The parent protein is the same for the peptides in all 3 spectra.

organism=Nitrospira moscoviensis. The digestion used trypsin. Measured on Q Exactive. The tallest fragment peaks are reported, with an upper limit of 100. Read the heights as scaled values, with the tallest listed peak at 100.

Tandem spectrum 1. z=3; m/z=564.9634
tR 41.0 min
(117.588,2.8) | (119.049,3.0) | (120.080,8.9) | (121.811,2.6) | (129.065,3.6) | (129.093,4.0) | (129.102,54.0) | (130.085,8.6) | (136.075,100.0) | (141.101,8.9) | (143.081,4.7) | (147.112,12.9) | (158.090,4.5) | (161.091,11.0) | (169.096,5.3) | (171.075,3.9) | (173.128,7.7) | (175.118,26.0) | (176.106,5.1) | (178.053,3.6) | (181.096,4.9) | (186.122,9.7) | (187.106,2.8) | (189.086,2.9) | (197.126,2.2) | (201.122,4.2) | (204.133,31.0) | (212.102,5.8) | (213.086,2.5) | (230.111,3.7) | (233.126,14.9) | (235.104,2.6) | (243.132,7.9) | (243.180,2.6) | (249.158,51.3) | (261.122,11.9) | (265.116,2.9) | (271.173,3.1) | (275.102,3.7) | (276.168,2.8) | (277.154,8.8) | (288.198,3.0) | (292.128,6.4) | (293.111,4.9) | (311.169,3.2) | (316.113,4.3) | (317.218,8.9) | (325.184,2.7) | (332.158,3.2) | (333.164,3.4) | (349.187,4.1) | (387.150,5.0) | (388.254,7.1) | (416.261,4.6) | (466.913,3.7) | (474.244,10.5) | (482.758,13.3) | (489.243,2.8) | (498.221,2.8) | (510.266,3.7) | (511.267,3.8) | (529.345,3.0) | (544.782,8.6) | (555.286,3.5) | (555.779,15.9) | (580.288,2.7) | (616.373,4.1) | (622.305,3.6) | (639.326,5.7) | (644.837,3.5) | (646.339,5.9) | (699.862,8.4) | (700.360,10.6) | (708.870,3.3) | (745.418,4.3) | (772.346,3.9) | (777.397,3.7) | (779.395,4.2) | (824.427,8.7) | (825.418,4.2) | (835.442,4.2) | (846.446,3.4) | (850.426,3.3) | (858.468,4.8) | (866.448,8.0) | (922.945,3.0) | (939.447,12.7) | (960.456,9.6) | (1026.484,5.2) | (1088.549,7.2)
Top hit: LYQTVKDAQEEAIGK
Posterior probability: 0.99
Peak annotations: 147.112 [y1], 204.133 [y2], 317.218 [y3], 388.254 [y4], 646.339 [y6], 960.456 [y9], 1088.549 [y10], 544.782 [y10 2+], 644.837 [y12 2+], 708.870 [y13 2+], 277.154 [b2], 129.102 [y1-H2O], 130.085 [y1-NH3], 186.122 [y2-H2O], 187.106 [y2-NH3], 699.862 [y13-H2O 2+], 700.360 [y13-NH3 2+], 580.288 [b10-NH3 2+], 249.158 [a2], 173.128 [internal TV-CO], 201.122 [internal TV], 212.102 [internal QT-H2O], 230.111 [internal QT], 292.128 [internal YQ], 387.150 [internal QEE], 136.075 [immonium Y]

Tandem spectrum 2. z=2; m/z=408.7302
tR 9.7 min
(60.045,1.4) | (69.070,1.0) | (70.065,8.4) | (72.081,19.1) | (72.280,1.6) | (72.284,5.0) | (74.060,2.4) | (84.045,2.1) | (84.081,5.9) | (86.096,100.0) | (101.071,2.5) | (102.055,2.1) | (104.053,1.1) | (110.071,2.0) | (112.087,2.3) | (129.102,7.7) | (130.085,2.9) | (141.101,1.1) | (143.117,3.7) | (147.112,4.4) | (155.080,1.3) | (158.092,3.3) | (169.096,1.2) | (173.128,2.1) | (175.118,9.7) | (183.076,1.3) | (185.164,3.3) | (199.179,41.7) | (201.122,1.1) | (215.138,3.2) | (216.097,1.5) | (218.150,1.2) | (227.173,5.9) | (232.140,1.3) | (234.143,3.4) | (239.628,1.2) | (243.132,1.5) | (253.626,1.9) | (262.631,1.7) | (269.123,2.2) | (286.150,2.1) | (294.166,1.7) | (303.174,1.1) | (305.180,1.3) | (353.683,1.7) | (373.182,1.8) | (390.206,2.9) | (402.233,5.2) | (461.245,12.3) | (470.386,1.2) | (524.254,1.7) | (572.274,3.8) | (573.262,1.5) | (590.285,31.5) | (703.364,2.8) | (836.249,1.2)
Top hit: LIEASQR
Posterior probability: 0.99
Peak annotations: 175.118 [y1], 303.174 [y2], 390.206 [y3], 461.245 [y4], 590.285 [y5], 703.364 [y6], 227.173 [b2], 158.092 [y1-NH3], 286.150 [y2-NH3], 373.182 [y3-NH3], 572.274 [y5-H2O], 573.262 [y5-NH3], 199.179 [a2], 215.138 [internal IE-CO], 216.097 [internal SQ], 243.132 [internal IE], 60.045 [immonium S], 84.045 [immonium E-H2O], 86.096 [immonium L/I], 101.071 [immonium Q], 102.055 [immonium E], 112.087 [immonium R-NH3]

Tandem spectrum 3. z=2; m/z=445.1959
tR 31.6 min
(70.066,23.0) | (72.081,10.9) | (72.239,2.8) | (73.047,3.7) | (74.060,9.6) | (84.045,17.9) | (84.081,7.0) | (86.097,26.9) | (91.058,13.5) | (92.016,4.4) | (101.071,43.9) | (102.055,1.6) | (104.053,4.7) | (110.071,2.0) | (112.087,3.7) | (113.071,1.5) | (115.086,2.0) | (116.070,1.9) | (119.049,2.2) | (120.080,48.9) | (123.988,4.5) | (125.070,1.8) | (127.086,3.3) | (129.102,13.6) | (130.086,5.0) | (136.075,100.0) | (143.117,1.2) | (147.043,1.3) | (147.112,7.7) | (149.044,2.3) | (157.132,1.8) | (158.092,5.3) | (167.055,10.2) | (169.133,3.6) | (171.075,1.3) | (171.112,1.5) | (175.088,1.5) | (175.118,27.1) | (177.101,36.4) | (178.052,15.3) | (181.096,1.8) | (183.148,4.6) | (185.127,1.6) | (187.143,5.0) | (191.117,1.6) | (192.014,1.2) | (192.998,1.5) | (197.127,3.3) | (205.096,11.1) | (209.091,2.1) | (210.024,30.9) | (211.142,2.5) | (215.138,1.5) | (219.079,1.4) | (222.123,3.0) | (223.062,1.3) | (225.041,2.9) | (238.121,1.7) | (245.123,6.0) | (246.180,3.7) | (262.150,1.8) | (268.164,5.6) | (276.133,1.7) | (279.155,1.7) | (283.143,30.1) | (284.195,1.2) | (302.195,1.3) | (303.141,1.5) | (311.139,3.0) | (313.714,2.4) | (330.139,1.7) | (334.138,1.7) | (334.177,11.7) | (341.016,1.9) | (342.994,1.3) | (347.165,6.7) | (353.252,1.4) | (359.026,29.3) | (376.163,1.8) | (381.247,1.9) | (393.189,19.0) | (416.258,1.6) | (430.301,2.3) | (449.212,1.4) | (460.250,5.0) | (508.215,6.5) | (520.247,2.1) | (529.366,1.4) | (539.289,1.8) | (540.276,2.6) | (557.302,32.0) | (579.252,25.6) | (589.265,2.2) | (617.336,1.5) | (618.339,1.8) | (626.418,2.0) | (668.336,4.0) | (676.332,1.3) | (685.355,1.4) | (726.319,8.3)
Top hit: YFADMSR
Posterior probability: 0.99
Peak annotations: 175.118 [y1], 262.150 [y2], 393.189 [y3], 508.215 [y4], 579.252 [y5], 726.319 [y6], 311.139 [b2], 158.092 [y1-NH3], 245.123 [y2-NH3], 376.163 [y3-NH3], 283.143 [a2], 334.138 [internal FAD], 104.053 [immonium M], 112.087 [immonium R-NH3], 120.080 [immonium F], 136.075 [immonium Y]
Further peaks fit a co-eluting peptide: GFQPLGDR (2+), giving 205.096 [b2], 347.165 [y3], 460.250 [y4], 557.302 [y5], 685.355 [y6]

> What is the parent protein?
Xaa-Pro aminopeptidase (pepP, A0A0K2GFL6).

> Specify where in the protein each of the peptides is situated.
LIEASQR (146-152), YFADMSR (243-249), LYQTVKDAQEEAIGK (263-277).

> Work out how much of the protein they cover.
The protein has 383 residues and they cover 29 of them (8%).